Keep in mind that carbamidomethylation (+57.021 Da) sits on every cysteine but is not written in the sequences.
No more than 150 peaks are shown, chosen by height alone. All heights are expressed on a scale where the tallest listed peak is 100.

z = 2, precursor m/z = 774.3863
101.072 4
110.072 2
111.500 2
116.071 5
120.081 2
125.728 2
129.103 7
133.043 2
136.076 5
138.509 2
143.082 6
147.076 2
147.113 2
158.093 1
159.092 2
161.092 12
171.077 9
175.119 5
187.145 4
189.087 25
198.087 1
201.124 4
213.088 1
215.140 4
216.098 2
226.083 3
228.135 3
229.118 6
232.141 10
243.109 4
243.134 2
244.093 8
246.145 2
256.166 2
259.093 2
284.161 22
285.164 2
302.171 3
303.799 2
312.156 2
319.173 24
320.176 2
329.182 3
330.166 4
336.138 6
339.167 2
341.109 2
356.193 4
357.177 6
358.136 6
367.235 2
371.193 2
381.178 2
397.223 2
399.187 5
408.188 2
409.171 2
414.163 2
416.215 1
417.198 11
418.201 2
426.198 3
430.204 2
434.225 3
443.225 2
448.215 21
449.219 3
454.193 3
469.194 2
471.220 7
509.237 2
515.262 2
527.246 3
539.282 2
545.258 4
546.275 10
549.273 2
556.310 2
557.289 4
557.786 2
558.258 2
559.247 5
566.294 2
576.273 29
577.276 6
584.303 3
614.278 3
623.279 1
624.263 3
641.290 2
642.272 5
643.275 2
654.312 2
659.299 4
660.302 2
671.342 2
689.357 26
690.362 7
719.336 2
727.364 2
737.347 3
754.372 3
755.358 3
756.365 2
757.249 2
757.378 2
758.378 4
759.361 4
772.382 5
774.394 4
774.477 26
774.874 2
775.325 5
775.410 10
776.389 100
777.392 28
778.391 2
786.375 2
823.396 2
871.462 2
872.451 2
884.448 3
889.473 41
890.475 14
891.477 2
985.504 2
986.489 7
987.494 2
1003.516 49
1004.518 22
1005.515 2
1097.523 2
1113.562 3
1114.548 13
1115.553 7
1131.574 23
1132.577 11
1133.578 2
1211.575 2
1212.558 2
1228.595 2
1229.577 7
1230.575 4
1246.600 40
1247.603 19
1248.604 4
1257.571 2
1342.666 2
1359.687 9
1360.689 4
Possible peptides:
  STLDQNLSLQESGR (99%)
Theoretical neutral mass: 1546.7587 Da; Mass error: -0.4 ppm; Matched intensity: 79%; Cleavages seen: 12 of 13; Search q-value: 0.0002; Source protein: Rootletin-like isoform X1 (LOC116290534, A0A6P8HCS5); Position in protein: 848-861; Observed mass: 1546.758 Da
Peak annotations: 175.119 [y1] | 232.141 [y2] | 319.173 [y3] | 448.215 [y4] | 576.273 [y5] | 689.357 [y6] | 776.389 [y7] | 889.473 [y8] | 1003.516 [y9] | 1131.574 [y10] | 566.294 [y10^2] | 1246.600 [y11] | 1359.687 [y12] | 189.087 [b2] | 302.171 [b3] | 417.198 [b4] | 545.258 [b5] | 659.299 [b6] | 772.382 [b7] | 158.093 [y1-NH3] | 430.204 [y4-H2O] | 558.258 [y5-H2O] | 559.247 [y5-NH3] | 671.342 [y6-H2O] | 758.378 [y7-H2O] | 759.361 [y7-NH3] | 871.462 [y8-H2O] | 872.451 [y8-NH3] | 985.504 [y9-H2O] | 986.489 [y9-NH3] | 1113.562 [y10-H2O] | 1114.548 [y10-NH3] | 557.289 [y10-H2O^2] | 1228.595 [y11-H2O] | 1342.666 [y12-NH3] | 171.077 [b2-H2O] | 284.161 [b3-H2O] | 399.187 [b4-H2O] | 527.246 [b5-H2O] | 641.290 [b6-H2O] | 642.272 [b6-NH3] | 754.372 [b7-H2O] | 755.358 [b7-NH3] | 161.092 [a2] | 187.145 [internal-TL-CO] | 201.124 [internal-LS] | 215.140 [internal-TL] | 216.098 [internal-DQ-CO] | 228.135 [internal-NL] | 229.118 [internal-LD] | 243.109 [internal-QN] | 244.093 [internal-DQ] | 312.156 [internal-TLD-H2O] | 329.182 [internal-SLQ] | 330.166 [internal-TLD] | 356.193 [internal-QNL] | 357.177 [internal-LDQ] | 358.136 [internal-DQN] | 371.193 [internal-LQE] | 443.225 [internal-QNLS] | 471.220 [internal-LDQN] | 101.072 [imm Q] | 285.164 [b3-H2O isotope] | 320.176 [y3 isotope] | 418.201 [b4 isotope] | 449.219 [y4 isotope] | 557.786 [y10-H2O^2 isotope] | 577.276 [y5 isotope] | 643.275 [b6-NH3 isotope] | 660.302 [b6 isotope] | 690.362 [y6 isotope] | 756.365 [b7-NH3 isotope] | 777.392 [y7 isotope] | 778.391 [y7 2nd isotope] | 890.475 [y8 isotope] | 891.477 [y8 2nd isotope] | 987.494 [y9-NH3 isotope] | 1004.518 [y9 isotope] | 1005.515 [y9 2nd isotope] | 1115.553 [y10-NH3 isotope] | 1132.577 [y10 isotope] | 1133.578 [y10 2nd isotope] | 1247.603 [y11 isotope] | 1248.604 [y11 2nd isotope] | 1360.689 [y12 isotope]

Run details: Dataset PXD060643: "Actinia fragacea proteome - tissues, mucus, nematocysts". The origin of the sample is Actinia fragacea. Protease: trypsin. Peptides were fragmented with HCD and the spectra were recorded on Q Exactive HF.